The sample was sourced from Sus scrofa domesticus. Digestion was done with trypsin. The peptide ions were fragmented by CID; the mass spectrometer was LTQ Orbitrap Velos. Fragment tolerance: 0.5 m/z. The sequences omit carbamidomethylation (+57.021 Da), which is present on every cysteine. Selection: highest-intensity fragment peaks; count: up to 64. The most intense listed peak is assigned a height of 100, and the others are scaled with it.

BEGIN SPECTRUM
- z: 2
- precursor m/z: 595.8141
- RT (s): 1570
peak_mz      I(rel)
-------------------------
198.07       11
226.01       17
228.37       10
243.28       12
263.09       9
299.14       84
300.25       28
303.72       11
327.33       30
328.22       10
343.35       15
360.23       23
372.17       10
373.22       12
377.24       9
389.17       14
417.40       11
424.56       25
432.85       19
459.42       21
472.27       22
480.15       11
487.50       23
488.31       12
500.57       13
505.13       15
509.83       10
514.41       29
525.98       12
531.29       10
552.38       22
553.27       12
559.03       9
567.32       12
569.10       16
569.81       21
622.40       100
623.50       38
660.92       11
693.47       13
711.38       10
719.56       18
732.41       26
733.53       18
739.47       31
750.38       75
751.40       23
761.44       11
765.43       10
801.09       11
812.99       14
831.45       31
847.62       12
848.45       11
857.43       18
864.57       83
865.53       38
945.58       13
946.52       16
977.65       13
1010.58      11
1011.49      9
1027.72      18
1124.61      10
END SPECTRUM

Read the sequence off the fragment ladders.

The precursor is at m/z 595.8141, its charge is 2+, and its neutral mass is 1189.614 Da.

y series (read from the C-terminus; start 19.018, water plus a proton):
y ion 360.23: +341.21 = a stretch that the mass alone does not identify
y ion 459.42: +99.19 = V
y ion 622.40: +162.98 = Y
y ion 750.38: +127.98 = K/Q
y ion 864.57: +114.19 = N
y ion 1027.72: +163.15 = Y
From the last y ion to the intact peptide (MH+): 162.90 = Y

Beginning at a proton (1.007), read the b ions from the N-terminus:
b2 327.33: +326.32 = possibly Y + Y
b ion 732.41: +405.08 = a stretch that the mass alone does not identify
b ion 831.45: +99.04 = V
b ion 945.58: +114.13 = N
Gap from the last b ion to MH+ - H2O: 227.03 = a gap consistent with A + R, or K/Q + V, or L/I + N

Sequence with mass gaps: YYN(K/Q)YVN<gap 227.03>.

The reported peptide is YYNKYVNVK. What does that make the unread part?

VK weighs 227.163, for the gap of 227.03.
Its calculated mass is 1189.613 Da, and the precursor gives 1189.614.

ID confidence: very high, 99%
Matched peaks: 299.14 -> a2, 327.33 -> b2, 343.35 -> y3-NH3, 360.23 -> y3, 432.85 -> y7(2+), 459.42 -> y4, 552.38 -> b4-NH3, 622.40 -> y5, 623.50 -> y5 M+1, 732.41 -> b5, 750.38 -> y6, 751.40 -> y6 M+1, 831.45 -> b6, 864.57 -> y7, 865.53 -> y7 M+1, 945.58 -> b7, 1010.58 -> y8-NH3, 1027.72 -> y8